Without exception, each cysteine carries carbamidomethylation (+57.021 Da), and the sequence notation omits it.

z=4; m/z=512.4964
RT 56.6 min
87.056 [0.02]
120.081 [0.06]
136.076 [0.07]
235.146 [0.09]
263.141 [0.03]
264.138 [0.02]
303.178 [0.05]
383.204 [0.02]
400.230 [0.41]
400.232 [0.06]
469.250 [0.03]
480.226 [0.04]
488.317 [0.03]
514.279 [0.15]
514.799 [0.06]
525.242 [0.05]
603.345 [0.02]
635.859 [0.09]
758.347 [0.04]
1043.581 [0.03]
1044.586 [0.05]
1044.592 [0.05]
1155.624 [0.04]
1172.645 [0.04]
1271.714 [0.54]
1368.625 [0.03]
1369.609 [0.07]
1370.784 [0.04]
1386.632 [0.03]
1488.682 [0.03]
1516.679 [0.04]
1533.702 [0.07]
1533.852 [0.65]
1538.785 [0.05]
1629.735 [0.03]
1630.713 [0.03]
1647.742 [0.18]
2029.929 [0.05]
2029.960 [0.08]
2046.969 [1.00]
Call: QYNDSVKHIEDGFNPGAR [60%]; other [40%]
Annotated peaks:
303.178  y3 +GAR
400.230  y4 +P
514.279  y5 +N
1386.632  b12
1533.702  b13 +F
1647.742  b14 +N
383.204  y4-NH3
1368.625  b12-H2O
1369.609  b12-NH3
1516.679  b13-NH3
758.347  b13-H2O 2+
1629.735  b14-H2O
1630.713  b14-NH3
264.138  a2
2046.969  p
87.056  immonium N
120.081  immonium F
136.076  immonium Y

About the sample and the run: Derived from Pseudomonas fluorescens. Sample conditions: material: cells; medium: BHI broth; time: 24 h growth; extract: whole-cell lysate, tryptic digest. Cleavage enzyme: trypsin. Spectra were acquired on TripleTOF 6600.